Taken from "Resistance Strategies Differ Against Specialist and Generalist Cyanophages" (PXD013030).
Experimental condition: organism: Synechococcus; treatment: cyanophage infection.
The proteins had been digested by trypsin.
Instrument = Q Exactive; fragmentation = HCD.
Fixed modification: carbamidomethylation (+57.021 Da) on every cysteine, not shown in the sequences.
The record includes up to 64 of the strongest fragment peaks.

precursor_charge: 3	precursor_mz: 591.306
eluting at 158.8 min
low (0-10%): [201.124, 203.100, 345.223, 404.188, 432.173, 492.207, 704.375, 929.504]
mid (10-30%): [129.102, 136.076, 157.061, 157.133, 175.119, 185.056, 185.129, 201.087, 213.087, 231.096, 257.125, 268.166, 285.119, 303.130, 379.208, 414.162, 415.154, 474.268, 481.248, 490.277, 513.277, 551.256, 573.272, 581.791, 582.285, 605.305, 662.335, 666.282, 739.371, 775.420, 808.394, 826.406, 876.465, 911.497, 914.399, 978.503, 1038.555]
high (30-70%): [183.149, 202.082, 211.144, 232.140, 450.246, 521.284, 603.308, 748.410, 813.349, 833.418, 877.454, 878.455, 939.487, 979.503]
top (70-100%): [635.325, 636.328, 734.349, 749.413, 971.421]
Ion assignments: 175.119 is y1 +R, 345.223 is y3 +VA, 474.268 is y4 +E, 603.308 is y5 +E, 734.349 is y6 +M, 833.418 is y7 +V, 581.791 is y10^2 +ESL, 513.277 is b4, 739.371 is b6 +PE, 826.406 is b7 +S, 939.487 is b8 +L, 1038.555 is b9 +V, 573.272 is y10-17^2, 911.497 is a8
Possible sequences:
1) RENLPESLVMEEVAR, 98%
Modifications: none
Calculated mass: 1770.8934 Da
Intensity explained: 19%
Stretches of unproven order: R1-L4, V13-A14